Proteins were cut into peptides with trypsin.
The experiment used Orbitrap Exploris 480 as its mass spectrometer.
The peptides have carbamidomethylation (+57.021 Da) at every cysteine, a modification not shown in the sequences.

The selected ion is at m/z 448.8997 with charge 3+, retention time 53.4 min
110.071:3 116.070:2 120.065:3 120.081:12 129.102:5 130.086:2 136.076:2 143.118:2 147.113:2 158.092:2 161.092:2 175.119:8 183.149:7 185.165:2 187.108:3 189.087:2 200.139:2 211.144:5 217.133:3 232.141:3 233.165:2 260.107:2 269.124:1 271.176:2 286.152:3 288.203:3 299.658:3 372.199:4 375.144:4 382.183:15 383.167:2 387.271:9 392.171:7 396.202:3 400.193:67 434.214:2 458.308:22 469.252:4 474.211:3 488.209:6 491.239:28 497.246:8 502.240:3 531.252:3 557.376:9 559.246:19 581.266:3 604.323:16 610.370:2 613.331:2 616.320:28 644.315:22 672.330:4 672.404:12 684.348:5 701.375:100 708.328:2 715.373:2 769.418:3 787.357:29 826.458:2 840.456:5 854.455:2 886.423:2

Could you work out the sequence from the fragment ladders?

Precursor record: m/z 448.8997 | charge 3+ | neutral mass 1343.677 Da.

y-ion ladder, read starting at the C-terminus, from H2O plus a proton (19.018):
y1 175.119: +156.101 = R
y2 232.141: +57.022 = G
y3 392.171: +160.030 = C(+57.02)
y4 491.239: +99.068 = V
y5 604.323: +113.084 = L/I
y6 701.375: +97.052 = P
Remaining mass between the last y ion and MH+: 643.31 = a gap, left open

In the b series, reading runs from the N-terminus and begins at a proton (1.007):
b2 286.152: +285.145 = a gap, perhaps E + R, or V + W
b3 400.193: +114.041 = N
b4 497.246: +97.053 = P
b5 644.315: +147.069 = F
b7 854.455: +210.140 = a gap, perhaps L/I + P

That gives [285.145]NPFPLVCGR; these steps do not settle the rest. I and L are not distinguished.

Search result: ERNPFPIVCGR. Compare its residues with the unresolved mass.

285.145 = ER (calculated 285.144)
Whole peptide: calculated 1343.677 Da, measured 1343.677.

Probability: 99%
Ion assignments: {"y1 +R": 175.119, "y2 +G": 232.141, "y3 +C": 392.171, "y4 +V": 491.239, "y5 +I": 604.323, "y6 +P": 701.375, "b2 +ER": 286.152, "b3 +N": 400.193, "b4 +P": 497.246, "b5 +F": 644.315, "b7 +PI": 854.455, "y1-NH3": 158.092, "y3-NH3": 375.144, "y4-NH3": 474.211, "y6-NH3": 684.348, "b2-NH3": 269.124, "b3-H2O": 382.183, "b3-NH3": 383.167, "a3": 372.199, "a4": 469.252, "a5": 616.320, "a7": 826.458, "int(PI-CO)": 183.149, "int(PI)": 211.144, "int(VC)": 260.107, "Imm-F": 120.081}
Further peaks fit a co-eluting peptide: SRDEALDVAVIR (3+), giving y2 288.203, y3 387.271, y4 458.308, b4 488.209, y5 557.376, b5 559.246, b6 672.330, y6 672.404, b7 787.357, b8 886.423